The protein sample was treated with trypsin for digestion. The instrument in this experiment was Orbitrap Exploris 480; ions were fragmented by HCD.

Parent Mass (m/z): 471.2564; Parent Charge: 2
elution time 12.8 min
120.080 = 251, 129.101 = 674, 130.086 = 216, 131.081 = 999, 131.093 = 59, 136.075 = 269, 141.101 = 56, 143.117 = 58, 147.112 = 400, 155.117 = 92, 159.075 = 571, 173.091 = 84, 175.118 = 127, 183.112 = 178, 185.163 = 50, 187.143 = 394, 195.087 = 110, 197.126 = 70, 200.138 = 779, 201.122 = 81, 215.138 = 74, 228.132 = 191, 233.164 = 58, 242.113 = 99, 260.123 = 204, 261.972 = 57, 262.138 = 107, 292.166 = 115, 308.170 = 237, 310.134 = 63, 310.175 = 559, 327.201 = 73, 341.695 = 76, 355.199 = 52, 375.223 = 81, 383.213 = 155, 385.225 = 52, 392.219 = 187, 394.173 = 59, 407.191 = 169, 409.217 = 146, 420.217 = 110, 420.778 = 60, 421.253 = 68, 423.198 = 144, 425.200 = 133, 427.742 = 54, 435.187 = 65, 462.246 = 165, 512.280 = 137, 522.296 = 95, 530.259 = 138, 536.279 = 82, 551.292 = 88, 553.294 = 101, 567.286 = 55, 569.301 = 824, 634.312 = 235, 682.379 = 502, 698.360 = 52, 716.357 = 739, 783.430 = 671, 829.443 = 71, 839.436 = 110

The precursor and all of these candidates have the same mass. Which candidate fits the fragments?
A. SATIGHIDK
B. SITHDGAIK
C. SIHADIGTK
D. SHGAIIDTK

Result: A, SATIGHIDK. Matched b and y ions: 13 for A, 3 for B, 4 for C and 2 for D.

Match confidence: 0.99
Interpreted peaks: a2+ = 131.081, y5+ = 569.301, y1-H2O+ = 129.101, y7+ = 783.430, b2+ = 159.075, y6+ = 682.379, y1+ = 147.112, TI-CO internal = 187.143, IGH internal = 308.170, y1-NH3+ = 130.086, b3+ = 260.123, y7++ = 392.219, precursor-H2O++ = 462.246, y7-H2O++ = 383.213, TIGH internal = 409.217, GHID internal = 423.198, y4+ = 512.280, GH internal = 195.087, y2+ = 262.138, b3-H2O+ = 242.113, y5-H2O+ = 551.292, AT internal = 173.091, y3+ = 375.223, y6++ = 341.695, TI internal = 215.138, TI-H2O internal = 197.126, IGHI internal = 421.253, b6+ = 567.286, y8++ = 427.742, b4-H2O+ = 355.199